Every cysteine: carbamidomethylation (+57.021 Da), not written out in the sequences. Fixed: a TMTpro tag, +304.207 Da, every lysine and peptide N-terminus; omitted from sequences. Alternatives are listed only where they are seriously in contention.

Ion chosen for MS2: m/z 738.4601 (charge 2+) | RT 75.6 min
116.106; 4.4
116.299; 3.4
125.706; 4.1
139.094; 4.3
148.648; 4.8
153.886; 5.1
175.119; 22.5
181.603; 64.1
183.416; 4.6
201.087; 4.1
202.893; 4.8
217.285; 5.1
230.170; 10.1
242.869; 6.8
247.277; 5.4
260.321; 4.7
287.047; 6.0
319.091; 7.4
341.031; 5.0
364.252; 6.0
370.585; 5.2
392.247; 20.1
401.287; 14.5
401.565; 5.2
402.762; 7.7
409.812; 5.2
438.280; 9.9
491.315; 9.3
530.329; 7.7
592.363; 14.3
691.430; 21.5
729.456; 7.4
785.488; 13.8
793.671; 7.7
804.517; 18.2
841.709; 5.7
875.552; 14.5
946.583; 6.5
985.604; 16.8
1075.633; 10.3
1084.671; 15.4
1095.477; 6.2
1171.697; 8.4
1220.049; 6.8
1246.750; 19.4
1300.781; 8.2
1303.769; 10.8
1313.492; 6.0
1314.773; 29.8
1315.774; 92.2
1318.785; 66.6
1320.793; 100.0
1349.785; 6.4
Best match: SVTVLAAELLR
Chance of being right: 0.99
Chemical formula: C60[13C]7H119N15[15N]2O19
Calculated monoisotopic mass: 1474.9044 Da
Precursor error: +0.9 ppm
Explained intensity: 28%
Cleavages seen: 9 of 10
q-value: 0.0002
Protein: T-complex protein 1 subunit beta (Cct2, P80314)
Location: 101-111
Organism: Mus musculus
Cleavage: one end was not made by the enzyme
Residues the ladder does not order: none
Fragment ions: 175.119: y1; 401.287: y3; 530.329: y4; 785.488: y7; 985.604: y9; 1084.671: y10; 392.247: b1; 491.315: b2; 592.363: b3; 691.430: b4; 804.517: b5; 875.552: b6; 946.583: b7; 1075.633: b8; 364.252: a1; 729.456: prec-H2O^2

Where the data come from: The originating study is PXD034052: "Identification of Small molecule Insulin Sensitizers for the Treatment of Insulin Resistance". Organism(s): Mus musculus. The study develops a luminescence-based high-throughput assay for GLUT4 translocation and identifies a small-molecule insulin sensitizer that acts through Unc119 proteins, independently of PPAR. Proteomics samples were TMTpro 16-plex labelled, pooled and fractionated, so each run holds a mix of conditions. Sample conditions: multiplex: pooled TMTpro-16plex channels of mixed experimental conditions. Digest: trypsin. The mass spectrometer used was Orbitrap Eclipse, with HCD as the fragmentation method.